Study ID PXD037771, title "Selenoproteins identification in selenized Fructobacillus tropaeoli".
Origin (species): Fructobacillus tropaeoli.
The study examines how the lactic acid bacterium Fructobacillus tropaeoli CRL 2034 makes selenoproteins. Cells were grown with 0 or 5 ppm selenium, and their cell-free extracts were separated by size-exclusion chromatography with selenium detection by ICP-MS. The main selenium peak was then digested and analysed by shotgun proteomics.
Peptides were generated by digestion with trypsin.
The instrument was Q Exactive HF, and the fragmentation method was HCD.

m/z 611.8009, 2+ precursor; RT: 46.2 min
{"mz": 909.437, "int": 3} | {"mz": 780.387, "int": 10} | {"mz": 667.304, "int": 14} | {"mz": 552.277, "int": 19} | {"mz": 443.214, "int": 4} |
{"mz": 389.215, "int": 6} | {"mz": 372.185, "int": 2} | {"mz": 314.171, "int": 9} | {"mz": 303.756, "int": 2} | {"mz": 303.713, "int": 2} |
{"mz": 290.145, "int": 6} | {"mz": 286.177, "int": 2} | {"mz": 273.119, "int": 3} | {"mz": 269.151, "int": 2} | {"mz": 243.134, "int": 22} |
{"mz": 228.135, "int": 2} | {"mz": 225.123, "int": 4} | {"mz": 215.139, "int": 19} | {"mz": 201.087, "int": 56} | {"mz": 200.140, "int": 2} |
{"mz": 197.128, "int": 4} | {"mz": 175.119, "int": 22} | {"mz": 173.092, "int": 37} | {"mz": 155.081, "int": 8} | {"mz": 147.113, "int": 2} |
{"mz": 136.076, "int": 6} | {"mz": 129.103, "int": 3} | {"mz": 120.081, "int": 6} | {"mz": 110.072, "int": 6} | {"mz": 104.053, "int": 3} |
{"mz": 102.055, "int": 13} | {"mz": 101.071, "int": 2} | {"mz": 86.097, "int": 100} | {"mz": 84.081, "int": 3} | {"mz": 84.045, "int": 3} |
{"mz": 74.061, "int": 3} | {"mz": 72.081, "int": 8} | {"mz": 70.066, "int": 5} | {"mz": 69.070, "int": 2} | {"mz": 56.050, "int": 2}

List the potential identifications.
AEIELDYVDR
Confidence: high

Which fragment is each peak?
72.08 [imm(V)]; 84.05 [imm(E-H2O)]; 86.10 [imm(L/I)]; 102.06 [imm(E)]; 136.08 [imm(Y)]; 173.09 [a2+]; 175.12 [y1+]; 201.09 [b2+]; 215.14 [int(EI-CO)]; 225.12 [int(EI-H2O)]; 243.13 [int(EI)]; 273.12 [y2-NH3+]; 286.18 [a3+]; 290.15 [y2+]; 314.17 [b3+]; 372.19 [y3-NH3+]; 389.22 [y3+]; 443.21 [b4+]; 552.28 [y4+]; 667.30 [y5+]; 780.39 [y6+]; 909.44 [y7+]

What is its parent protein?
Teichoic acid (WcaJ (R53137_KAKDMLNK_00471, A0ABN9YN45), residues 177 to 186 (not unique: other genes encoding it, 1).

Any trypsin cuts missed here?
No missed sites.